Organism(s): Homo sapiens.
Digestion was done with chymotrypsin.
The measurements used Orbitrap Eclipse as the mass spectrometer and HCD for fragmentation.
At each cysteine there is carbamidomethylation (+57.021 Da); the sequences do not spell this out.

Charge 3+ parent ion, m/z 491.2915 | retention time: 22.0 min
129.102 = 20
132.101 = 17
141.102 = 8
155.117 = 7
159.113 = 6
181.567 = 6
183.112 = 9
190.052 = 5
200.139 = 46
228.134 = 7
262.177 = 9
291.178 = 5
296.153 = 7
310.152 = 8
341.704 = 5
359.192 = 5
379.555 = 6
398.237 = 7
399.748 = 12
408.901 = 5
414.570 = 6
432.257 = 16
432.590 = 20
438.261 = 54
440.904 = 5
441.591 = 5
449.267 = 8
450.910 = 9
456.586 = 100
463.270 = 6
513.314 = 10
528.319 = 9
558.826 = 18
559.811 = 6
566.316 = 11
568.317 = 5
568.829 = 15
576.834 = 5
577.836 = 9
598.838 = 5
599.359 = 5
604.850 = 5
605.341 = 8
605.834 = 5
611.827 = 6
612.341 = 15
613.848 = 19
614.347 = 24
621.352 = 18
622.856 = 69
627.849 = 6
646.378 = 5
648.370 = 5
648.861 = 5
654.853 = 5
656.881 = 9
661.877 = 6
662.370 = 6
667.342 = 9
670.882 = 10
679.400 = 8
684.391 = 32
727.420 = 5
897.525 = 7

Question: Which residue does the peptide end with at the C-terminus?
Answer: It is leucine or isoleucine (L/I).

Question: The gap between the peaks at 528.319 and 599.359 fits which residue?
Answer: The residue mass of alanine (A) is 71.037, which matches the gap of 71.040.

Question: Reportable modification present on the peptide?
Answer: No modifications to list.

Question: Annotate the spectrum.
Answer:
132.101: y1
646.378: y6
528.319: b5
599.359: b6
727.420: b7
897.525: b9
449.267: b9++
513.314: b10++
577.836: b11++
621.352: b12++
670.882: b13++
291.178: b6-H2O++
568.829: b11-H2O++
612.341: b12-H2O++
661.877: b13-H2O++
662.370: b13-NH3++
129.102: a2

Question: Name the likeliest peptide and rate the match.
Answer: VGRSKAQVAKESVL - firm, 99%

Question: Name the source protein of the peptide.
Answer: SUMO-activating enzyme subunit 2 (UBA2, Q9UBT2), residues 68 to 81.

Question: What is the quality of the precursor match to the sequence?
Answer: The m/z should be 491.2912 in theory, so the error is +0.6 ppm.

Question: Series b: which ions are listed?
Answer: b5, b6, b7, b9, b10, b11, b12 and b13.